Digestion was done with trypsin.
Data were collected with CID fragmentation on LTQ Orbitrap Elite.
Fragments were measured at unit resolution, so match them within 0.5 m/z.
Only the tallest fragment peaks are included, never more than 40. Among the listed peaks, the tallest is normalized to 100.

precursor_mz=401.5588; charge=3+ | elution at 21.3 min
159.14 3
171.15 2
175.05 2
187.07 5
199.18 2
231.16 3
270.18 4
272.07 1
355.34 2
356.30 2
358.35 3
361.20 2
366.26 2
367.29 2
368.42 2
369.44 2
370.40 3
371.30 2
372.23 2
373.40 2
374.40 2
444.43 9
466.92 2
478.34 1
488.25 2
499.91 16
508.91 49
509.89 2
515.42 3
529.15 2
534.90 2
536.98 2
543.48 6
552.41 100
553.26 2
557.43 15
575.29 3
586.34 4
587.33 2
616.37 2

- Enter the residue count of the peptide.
  Number of residues: 11.

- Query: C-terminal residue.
  Lysine, i.e. K.

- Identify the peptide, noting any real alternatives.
    VSEGDVIKVEK 98%

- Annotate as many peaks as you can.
  - y8++, 444.43
- y9++, 508.91
- y10++, 552.41
- b2, 187.07
- y9-H2O++, 499.91
- a2, 159.14

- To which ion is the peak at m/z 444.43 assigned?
  You are looking at y8++ at m/z 444.43, which corresponds to the last 8 residues (GDVIKVEK), charge 2+.

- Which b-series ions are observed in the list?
  b2.